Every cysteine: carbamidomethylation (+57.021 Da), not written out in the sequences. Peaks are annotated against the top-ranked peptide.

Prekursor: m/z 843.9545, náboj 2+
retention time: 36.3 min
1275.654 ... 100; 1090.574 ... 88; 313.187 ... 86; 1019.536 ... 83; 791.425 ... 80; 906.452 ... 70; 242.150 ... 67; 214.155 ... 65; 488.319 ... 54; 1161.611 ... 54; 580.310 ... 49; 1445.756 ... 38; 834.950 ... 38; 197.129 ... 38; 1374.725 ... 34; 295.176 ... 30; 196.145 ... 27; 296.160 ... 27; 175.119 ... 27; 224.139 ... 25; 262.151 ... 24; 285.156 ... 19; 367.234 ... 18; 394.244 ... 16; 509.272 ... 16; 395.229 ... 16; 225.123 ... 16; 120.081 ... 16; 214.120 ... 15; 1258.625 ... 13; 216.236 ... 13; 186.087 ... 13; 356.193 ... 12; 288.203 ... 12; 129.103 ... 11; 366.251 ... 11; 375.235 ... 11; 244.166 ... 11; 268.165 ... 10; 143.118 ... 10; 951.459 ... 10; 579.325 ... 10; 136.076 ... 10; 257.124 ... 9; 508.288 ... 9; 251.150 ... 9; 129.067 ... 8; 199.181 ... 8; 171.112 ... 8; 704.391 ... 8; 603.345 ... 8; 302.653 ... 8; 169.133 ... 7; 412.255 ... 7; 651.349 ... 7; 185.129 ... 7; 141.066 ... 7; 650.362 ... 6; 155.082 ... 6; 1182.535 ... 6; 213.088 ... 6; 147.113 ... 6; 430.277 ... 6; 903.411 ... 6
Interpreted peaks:
- 175.119: y1
- 262.151: y2
- 375.235: y3
- 488.319: y4
- 603.345: y5
- 704.391: y6
- 791.425: y7
- 906.452: y8
- 1019.536: y9
- 1090.574: y10
- 1161.611: y11
- 1275.654: y12
- 1374.725: y13
- 1445.756: y14
- 242.150: b2
- 313.187: b3
- 412.255: b4
- 1258.625: y12-17
- 224.139: b2-18
- 225.123: b2-17
- 295.176: b3-18
- 296.160: b3-17
- 394.244: b4-18
- 395.229: b4-17
- 508.288: b5-18
- 509.272: b5-17
- 579.325: b6-18
- 580.310: b6-17
- 650.362: b7-18
- 651.349: b7-17
- 214.155: a2
- 834.950: precursor-18^2
- 143.118: int. AV-28
- 171.112: int. AV
- 185.129: int. LA
- 186.087: int. NA
- 214.120: int. VN
- 257.124: int. NAA
- 285.156: int. AVN
- 356.193: int. AVNA
Sequences that fit:
1. QLAVNAALDSTDLISR (confident, 99%)
Modifications: none; Elemental formula: C71H123N21O26; Theoretical neutral mass: 1685.8948 Da; Error: -0.2 ppm; Cleavages seen: 14 of 15; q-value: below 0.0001; Source protein: T-complex protein 1 subunit alpha (EmuJ_000826700, A0A068YEM2); Protein's organism: Echinococcus multilocularis; Precursor neutral mass: 1685.894 Da; Order not shown by the fragments: Q1-L2

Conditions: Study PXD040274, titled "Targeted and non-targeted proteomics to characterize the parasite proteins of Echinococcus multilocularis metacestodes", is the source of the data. Sample source (organism): Echinococcus multilocularis. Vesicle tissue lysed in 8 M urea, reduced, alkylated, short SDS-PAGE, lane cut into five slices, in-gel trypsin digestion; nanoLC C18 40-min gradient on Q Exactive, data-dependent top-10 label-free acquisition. Sample conditions: material: metacestode vesicle tissue; method: nanoLC C18, Q Exactive, data-dependent label-free. Digestion protease: trypsin. Fragmentation type: HCD.